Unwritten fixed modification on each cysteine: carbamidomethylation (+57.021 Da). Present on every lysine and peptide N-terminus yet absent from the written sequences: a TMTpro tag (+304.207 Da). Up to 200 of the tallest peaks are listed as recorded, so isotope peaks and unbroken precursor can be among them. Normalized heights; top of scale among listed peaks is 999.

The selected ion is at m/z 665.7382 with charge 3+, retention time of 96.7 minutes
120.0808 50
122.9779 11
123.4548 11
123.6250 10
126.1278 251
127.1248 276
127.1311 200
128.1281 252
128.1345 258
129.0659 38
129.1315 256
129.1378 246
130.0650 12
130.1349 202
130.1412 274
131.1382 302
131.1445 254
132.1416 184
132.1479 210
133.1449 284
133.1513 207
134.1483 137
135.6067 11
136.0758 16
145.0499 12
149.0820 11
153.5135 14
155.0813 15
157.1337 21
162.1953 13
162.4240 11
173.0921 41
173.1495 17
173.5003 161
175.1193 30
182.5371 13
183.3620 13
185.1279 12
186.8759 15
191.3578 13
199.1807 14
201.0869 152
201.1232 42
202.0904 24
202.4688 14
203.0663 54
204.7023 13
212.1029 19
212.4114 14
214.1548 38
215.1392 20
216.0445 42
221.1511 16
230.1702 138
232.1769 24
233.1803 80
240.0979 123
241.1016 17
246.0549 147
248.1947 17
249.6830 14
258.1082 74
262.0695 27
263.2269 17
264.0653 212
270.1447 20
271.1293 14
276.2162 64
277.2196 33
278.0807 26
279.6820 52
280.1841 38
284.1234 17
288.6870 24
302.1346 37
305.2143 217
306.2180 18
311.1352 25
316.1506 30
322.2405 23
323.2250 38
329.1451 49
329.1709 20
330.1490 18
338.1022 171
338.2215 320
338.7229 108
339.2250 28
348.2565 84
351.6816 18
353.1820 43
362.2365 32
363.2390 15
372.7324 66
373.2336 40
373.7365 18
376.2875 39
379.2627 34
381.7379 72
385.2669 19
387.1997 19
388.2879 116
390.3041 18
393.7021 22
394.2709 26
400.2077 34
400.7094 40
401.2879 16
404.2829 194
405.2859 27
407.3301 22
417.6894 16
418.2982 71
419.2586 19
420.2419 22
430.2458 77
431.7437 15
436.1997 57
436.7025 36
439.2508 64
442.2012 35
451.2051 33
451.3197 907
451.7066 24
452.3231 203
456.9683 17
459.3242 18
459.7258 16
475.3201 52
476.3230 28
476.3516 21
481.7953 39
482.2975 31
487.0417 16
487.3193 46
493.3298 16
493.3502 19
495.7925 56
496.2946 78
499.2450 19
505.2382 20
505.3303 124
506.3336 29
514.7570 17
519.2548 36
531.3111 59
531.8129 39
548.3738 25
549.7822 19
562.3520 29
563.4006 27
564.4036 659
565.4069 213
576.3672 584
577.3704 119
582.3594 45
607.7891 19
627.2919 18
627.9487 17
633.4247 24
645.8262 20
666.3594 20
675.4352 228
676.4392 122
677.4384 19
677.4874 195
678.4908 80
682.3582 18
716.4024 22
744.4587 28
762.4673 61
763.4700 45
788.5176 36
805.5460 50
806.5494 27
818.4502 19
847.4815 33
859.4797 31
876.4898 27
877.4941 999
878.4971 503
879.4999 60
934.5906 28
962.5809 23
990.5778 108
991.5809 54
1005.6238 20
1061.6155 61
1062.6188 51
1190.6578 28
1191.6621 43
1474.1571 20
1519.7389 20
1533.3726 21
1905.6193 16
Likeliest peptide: VTAVSDIAEQLLK (prob. 99%)
Modified residues: only the fixed ones | Molecular formula: C77[13C]14H157N17[15N]4O27 | Error: +0.9 ppm | Matched intensity: 70% | Protein: Spectrin beta chain, non-erythrocytic 2 (Sptbn2, Q9QWN8) | Position in protein: 908-920 | Species: Rattus norvegicus | Observed mass: 1994.193 Da | Order not shown by the fragments: none
Annotated peaks: 451.3197 y1, 564.4036 y2, 677.4874 y3, 805.5460 y4, 934.5906 y5, 1005.6238 y6, 531.3111 y12+++, 404.2829 b1, 505.3303 b2, 576.3672 b3, 675.4352 b4, 762.4673 b5, 877.4941 b6, 990.5778 b7, 1061.6155 b8, 1190.6578 b9, 788.5176 y4-NH3, 487.3193 b2-H2O, 744.4587 b5-H2O, 859.4797 b6-H2O, 376.2875 a1, 548.3738 a3, 962.5809 a7, 155.0813 internal TA-H2O, 157.1337 internal IA-CO, 173.0921 internal TA, 185.1279 internal IA, 201.0869 internal AE, 203.0663 internal SD, 240.0979 internal EQ-H2O, 258.1082 internal EQ, 284.1234 internal VSD-H2O, 302.1346 internal VSD, 311.1352 internal AEQ-H2O, 316.1506 internal SDI, 329.1451 internal AEQ, 305.2143 whole tag, 126.1278 reporter ion, 127.1248 reporter ion, 127.1311 reporter ion, 128.1281 reporter ion, 128.1345 reporter ion, 129.1315 reporter ion, 129.1378 reporter ion, 130.1349 reporter ion, 130.1412 reporter ion, 131.1382 reporter ion, 131.1445 reporter ion, 132.1416 reporter ion, 132.1479 reporter ion, 133.1449 reporter ion, 133.1513 reporter ion, 134.1483 reporter ion, 202.0904 internal AE 13C, 241.1016 internal EQ-H2O 13C, 306.2180 whole tag 13C, 330.1490 internal AEQ 13C, 405.2859 b1 13C, 452.3231 y1 13C, 506.3336 b2 13C, 565.4069 y2 13C, 577.3704 b3 13C, 676.4392 b4 13C, 677.4384 b4 13C2, 678.4908 y3 13C, 763.4700 b5 13C, 806.5494 y4 13C, 878.4971 b6 13C, 879.4999 b6 13C2, 991.5809 b7 13C, 1062.6188 b8 13C

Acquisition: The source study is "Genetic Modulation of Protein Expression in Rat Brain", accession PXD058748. Sample origin: Rattus norvegicus. Digest: trypsin. Measured on Orbitrap Fusion (HCD).